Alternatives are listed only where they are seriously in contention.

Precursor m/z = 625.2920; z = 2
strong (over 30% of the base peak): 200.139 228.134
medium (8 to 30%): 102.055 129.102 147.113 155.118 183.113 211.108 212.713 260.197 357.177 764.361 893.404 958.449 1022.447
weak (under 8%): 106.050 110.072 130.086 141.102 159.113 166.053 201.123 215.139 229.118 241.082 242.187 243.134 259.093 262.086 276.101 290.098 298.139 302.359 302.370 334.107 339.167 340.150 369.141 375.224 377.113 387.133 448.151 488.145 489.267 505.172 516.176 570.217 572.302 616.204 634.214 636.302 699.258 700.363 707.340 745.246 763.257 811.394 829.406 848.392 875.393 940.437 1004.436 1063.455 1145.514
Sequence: NLEEGAM(+15.99)NDLK
Chance of being right: 99%
Other candidates: none close
Molecular formula: C50H84N14O21S
Calculated mass: 1248.5656 Da
Precursor mass error: +3.1 ppm
Cleavages seen: 9 of 10
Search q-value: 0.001
Identified fragments:
m/z 200.14: a2
m/z 228.13: b2
m/z 260.20: y2
m/z 1022.45: y9
m/z 893.40: y8
m/z 357.18: b3
m/z 764.36: y7
m/z 958.45: y9-CH4SO
m/z 147.11: y1
m/z 211.11: b2-NH3
m/z 129.10: y1-H2O
m/z 102.06: imm. E
m/z 375.22: y3
m/z 700.36: y7-CH4SO
m/z 829.41: y8-CH4SO
m/z 1004.44: y9-H2O
m/z 201.12: int. DL-CO
m/z 489.27: y4
m/z 130.09: y1-NH3
m/z 636.30: y5
m/z 875.39: y8-H2O
m/z 340.15: b3-NH3
m/z 243.13: int. LE
m/z 259.09: int. EE
m/z 377.11: int. M(+15.99)ND
m/z 241.08: int. EE-H2O
m/z 215.14: int. LE-CO
m/z 707.34: y6
m/z 242.19: y2-H2O
m/z 448.15: int. AM(+15.99)ND
m/z 572.30: y5-CH4SO
m/z 262.09: int. M(+15.99)N
m/z 276.10: int. GAM(+15.99)
m/z 229.12: int. DL
m/z 339.17: b3-H2O

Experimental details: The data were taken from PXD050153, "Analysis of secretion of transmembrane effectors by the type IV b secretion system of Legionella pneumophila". Sample source (organism): Legionella pneumophila. Protein digestion was performed with trypsin. Instrument: Q Exactive; fragmentation: HCD.